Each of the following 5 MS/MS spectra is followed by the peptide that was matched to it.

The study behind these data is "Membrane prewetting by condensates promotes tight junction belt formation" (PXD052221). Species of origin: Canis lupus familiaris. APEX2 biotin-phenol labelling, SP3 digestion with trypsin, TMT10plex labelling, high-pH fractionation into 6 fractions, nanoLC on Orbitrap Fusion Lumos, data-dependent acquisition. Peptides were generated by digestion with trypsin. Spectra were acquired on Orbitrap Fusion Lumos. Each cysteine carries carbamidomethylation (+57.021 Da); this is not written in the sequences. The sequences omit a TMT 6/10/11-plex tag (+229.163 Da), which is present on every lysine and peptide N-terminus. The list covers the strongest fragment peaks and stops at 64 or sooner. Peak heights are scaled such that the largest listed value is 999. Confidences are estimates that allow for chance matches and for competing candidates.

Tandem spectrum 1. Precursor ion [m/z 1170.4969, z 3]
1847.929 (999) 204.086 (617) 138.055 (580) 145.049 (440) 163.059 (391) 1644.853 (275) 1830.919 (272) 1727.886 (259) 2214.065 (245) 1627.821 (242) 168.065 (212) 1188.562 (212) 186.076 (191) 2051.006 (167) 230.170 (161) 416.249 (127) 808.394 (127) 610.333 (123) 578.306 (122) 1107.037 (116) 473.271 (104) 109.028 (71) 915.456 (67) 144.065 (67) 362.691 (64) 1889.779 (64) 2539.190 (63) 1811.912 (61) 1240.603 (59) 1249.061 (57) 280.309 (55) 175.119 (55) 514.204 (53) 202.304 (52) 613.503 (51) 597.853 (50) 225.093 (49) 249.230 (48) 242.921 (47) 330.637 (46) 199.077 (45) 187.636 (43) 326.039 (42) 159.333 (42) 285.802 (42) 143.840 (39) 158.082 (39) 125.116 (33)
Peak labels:
- y1 +R, 175.12
- y4 +FQQ, 578.31
- y6 +TE, 808.39
- b1 +W, 416.25
- b2 +G, 473.27
- b3 +H, 610.33
- b4++ +N, 362.69
- ox HexNAc fragment, 138.06
- ox HexNAc fragment, 144.07
- ox HexNAc-2H2O, 168.07
- ox HexNAc-H2O, 186.08
- ox HexNAc, 204.09
- Y3++, 1107.04
- Y0, 1644.85
- Y1, 1847.93
- Y2, 2051.01
- whole tag, 230.17
Peptide call: WGHN[Glycan:HexNAc2Hex9]ITEFQQR [0.90]

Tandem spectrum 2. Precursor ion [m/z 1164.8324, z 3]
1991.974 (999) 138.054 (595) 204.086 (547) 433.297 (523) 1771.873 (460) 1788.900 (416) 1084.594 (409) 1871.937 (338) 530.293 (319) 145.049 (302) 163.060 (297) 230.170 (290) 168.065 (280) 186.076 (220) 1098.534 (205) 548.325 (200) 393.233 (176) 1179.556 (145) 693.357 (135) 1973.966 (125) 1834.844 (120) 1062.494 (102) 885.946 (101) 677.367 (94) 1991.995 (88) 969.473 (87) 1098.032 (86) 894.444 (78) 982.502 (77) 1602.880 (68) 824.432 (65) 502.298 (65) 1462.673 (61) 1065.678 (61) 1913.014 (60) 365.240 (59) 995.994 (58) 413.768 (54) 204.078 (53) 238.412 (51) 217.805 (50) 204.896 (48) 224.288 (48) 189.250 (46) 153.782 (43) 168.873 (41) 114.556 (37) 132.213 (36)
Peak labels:
- y2 +GK, 433.30
- y3 +D, 548.33
- y4 +E, 677.37
- y5 +F, 824.43
- y7 +GT, 982.50
- b1 +Y, 393.23
- b2 +H, 530.29
- b3 +Y, 693.36
- a1, 365.24
- a2, 502.30
- ox HexNAc fragment, 138.05
- ox HexNAc-2H2O, 168.07
- ox HexNAc-H2O, 186.08
- ox HexNAc, 204.09
- Y2++, 1098.03
- Y0, 1788.90
- Y1, 1991.97
- whole tag, 230.17
- Y2++ isotope, 1098.53
Peptide call: YHYN[Glycan:HexNAc2Hex8]GTFEDGK as its M+1 isotope [0.90]
Protein: peptidylprolyl isomerase (FKBP10, A0A8C0YU11)

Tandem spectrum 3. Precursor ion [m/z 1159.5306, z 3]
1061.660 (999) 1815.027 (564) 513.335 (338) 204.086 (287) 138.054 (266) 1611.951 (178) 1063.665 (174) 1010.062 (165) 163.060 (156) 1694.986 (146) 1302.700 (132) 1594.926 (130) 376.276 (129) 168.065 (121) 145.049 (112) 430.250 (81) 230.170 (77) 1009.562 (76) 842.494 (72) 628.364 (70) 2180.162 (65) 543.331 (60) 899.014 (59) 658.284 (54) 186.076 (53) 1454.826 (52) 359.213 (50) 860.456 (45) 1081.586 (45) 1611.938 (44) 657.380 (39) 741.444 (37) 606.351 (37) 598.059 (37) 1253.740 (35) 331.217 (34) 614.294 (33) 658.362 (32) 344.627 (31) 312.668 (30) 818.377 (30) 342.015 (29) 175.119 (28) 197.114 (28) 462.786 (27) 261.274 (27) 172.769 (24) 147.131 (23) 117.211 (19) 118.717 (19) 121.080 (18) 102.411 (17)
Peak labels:
- y1 +K, 376.28
- y2 +H, 513.34
- y3 +D, 628.36
- y4 +L, 741.44
- y5 +T, 842.49
- y9, 1253.74
- b1 +E, 359.21
- b2 +A, 430.25
- b3 +I, 543.33
- b4 +N, 657.38
- a1, 331.22
- ox HexNAc fragment, 138.05
- ox HexNAc-2H2O, 168.07
- ox HexNAc-H2O, 186.08
- ox HexNAc, 204.09
- Y2++, 1009.56
- Y0, 1611.95
- Y1, 1815.03
- Y3, 2180.16
- whole tag, 230.17
- Y2++ isotope, 1010.06
Peptide call: EAIN[Glycan:HexNAc2Hex9]ITLDHK [0.90]
Protein: Procollagen-lysine,2-oxoglutarate 5-dioxygenase 2 (PLOD2, A0A8C0QGQ1)

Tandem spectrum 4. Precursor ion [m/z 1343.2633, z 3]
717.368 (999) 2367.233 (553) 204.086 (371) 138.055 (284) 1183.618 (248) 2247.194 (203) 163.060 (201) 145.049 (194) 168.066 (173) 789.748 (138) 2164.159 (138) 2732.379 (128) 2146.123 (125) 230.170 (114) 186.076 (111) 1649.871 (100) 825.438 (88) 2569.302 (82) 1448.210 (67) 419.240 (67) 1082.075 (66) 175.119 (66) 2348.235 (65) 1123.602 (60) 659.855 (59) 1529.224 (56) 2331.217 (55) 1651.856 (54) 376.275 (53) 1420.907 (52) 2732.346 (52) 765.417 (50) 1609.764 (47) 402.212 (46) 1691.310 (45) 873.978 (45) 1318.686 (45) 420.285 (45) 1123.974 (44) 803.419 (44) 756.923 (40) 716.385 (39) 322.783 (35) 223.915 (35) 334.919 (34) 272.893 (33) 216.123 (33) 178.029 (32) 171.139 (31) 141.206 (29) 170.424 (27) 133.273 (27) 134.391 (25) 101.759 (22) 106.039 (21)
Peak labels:
- y1 +R, 175.12
- y3 +PF, 419.24
- y6 +PSN, 717.37
- y9 +EKD, 1318.69
- y9++, 659.86
- y12++ +TAD, 803.42
- y3-NH3, 402.21
- ox HexNAc fragment, 138.06
- ox HexNAc-2H2O, 168.07
- ox HexNAc-H2O, 186.08
- ox HexNAc, 204.09
- Y0++, 1082.08
- Y1++, 1183.62
- Y2, 2569.30
- whole tag, 230.17
Peptide call: IN[Glycan:HexNAc2Hex9]TTADEKDPSNPFR [0.90]

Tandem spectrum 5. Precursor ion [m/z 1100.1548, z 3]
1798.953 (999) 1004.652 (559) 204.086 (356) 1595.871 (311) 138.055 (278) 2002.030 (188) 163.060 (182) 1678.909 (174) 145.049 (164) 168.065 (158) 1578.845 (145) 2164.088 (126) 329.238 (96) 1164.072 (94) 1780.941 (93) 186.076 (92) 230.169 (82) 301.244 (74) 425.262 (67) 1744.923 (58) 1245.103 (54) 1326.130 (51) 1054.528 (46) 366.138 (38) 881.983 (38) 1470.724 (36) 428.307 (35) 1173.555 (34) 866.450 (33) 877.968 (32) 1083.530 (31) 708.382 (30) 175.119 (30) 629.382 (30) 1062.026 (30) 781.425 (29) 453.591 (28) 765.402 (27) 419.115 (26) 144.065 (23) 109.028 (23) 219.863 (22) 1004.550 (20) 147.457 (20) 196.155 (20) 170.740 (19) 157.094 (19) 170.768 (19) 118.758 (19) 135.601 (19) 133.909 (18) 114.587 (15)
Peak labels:
- y1 +R, 175.12
- y3 +HL, 425.26
- y6 +PGE, 708.38
- y7 +G, 765.40
- y8 +T, 866.45
- y10 +ST, 1054.53
- b1 +V, 329.24
- b2 +V, 428.31
- b4 +NS, 629.38
- a1, 301.24
- ox HexNAc fragment, 138.06
- ox HexNAc fragment, 144.07
- ox HexNAc-2H2O, 168.07
- ox HexNAc-H2O, 186.08
- ox HexNAc, 204.09
- ox HexHexNAc, 366.14
- Y0, 1595.87
- Y1, 1798.95
- Y2, 2002.03
- Y3, 2164.09
- whole tag, 230.17
Peptide call: VVN[Glycan:HexNAc2Hex8]STTGPGEHLR [0.90]